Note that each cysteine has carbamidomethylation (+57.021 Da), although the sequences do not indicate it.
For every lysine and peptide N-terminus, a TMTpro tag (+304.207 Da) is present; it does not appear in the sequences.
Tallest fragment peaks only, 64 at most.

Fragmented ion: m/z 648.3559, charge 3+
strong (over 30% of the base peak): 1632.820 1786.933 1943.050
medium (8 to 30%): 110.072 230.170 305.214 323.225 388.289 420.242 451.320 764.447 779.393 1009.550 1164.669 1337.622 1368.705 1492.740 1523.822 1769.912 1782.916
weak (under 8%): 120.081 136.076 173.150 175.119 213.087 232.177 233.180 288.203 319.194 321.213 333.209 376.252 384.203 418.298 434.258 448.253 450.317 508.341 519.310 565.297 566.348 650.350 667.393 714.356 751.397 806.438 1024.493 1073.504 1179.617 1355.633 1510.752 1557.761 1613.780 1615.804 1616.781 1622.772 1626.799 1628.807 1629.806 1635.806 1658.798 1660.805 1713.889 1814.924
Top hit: DVMEPFRPTDK - 99%
Modified residues: only the fixed ones
Formula: C74[13C]14H141N17[15N]4O25S
Calculated monoisotopic mass: 1942.0479 Da
Precursor error: -1.1 ppm
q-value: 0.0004
Protein: Mitochondrial amidoxime reducing component 2 (MARC2, A0A9F2R3H1)
Residues whose order the peaks leave open: P5-R7
Fragment assignments: 120.081 (Imm-F); 305.214 (tag ion); 420.242 (b1); 451.320 (y1); 519.310 (b2); 566.348 (y2); 650.350 (b3); 667.393 (y3); 714.356 (int(PFRPTD)); 751.397 (a4); 764.447 (y4); 779.393 (b4); 1164.669 (y7); 1179.617 (b7); 1492.740 (b10); 1523.822 (y10); 1943.050 (precursor)

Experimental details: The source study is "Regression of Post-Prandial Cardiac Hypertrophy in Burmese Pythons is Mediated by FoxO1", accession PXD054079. Species sampled: Python bivittatus. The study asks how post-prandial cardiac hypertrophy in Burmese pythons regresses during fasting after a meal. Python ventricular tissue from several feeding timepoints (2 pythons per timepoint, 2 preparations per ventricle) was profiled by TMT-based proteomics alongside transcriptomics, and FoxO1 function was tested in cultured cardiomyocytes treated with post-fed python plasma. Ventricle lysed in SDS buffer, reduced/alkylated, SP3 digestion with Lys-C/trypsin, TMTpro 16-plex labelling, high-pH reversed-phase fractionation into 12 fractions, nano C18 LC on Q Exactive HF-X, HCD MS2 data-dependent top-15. Conditions of this sample: material: heart ventricle tissue; mixed: pooled feeding timepoints (TMT multiplex). Proteins were subjected to digestion with trypsin. The peptides were measured on Q Exactive HF-X. The software merged each recognised isotope cluster into one peak at charge 1.